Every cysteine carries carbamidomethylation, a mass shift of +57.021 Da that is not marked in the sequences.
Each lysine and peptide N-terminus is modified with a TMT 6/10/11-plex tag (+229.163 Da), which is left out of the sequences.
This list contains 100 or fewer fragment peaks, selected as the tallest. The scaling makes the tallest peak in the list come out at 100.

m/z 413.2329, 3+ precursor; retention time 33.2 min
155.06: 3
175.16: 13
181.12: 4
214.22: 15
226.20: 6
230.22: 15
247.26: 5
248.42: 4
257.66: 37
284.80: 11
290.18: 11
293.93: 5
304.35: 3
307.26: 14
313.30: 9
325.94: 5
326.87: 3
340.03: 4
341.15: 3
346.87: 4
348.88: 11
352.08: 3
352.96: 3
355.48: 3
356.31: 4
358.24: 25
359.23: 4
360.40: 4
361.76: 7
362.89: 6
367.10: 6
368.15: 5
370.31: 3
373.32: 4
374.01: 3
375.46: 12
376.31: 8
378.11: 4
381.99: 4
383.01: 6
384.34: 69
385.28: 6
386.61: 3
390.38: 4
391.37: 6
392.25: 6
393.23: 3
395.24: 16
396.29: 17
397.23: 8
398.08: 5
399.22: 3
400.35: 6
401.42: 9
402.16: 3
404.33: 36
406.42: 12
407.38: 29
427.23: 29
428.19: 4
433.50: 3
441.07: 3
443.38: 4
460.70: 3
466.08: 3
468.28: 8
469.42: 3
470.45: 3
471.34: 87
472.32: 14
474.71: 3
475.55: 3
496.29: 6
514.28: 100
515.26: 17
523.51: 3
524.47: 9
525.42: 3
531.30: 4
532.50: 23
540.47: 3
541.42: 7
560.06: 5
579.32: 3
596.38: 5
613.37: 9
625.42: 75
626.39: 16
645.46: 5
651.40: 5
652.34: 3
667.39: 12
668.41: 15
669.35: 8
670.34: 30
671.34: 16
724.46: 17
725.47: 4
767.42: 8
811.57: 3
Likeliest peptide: QLPGVSHDR (high)
Formula: C50[13C]4H89N16[15N]O16
Monoisotopic mass: 1236.6778 Da
Precursor error: -0.7 ppm
Explained intensity: 62%
Bond coverage: 8 of 8
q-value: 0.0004
From protein: Matrix remodeling-associated protein 8 (Mxra8, Q9DBV4)
Residues: 209-217
Neutral mass: 1236.677 Da
Order not fixed by the main ion series: none
Peaks accounted for:
175.16,y1 +R
290.18,y2 +D
427.23,y3 +H
214.22,y3^2
514.28,y4 +S
257.66,y4^2
613.37,y5 +V
307.26,y5^2
670.34,y6 +G
767.42,y7 +P
384.34,y7^2
358.24,b1 +Q
471.34,b2 +L
625.42,b4 +PG
313.30,b4^2
724.46,b5 +V
811.57,b6 +S
406.42,b6^2
532.50,b8^2 +HD
443.38,a2
407.38,prec-H2O^3
359.23,b1 M+1
428.19,y3 M+1
472.32,b2 M+1
515.26,y4 M+1
626.39,b4 M+1
671.34,y6 M+1
725.47,b5 M+1

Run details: The sample under study is from Mus musculus. Proteins were subjected to digestion with trypsin. Tandem mass spectra were obtained on Orbitrap Fusion Lumos by means of CID fragmentation. Low-resolution MS/MS; allow 0.5 m/z on fragment masses.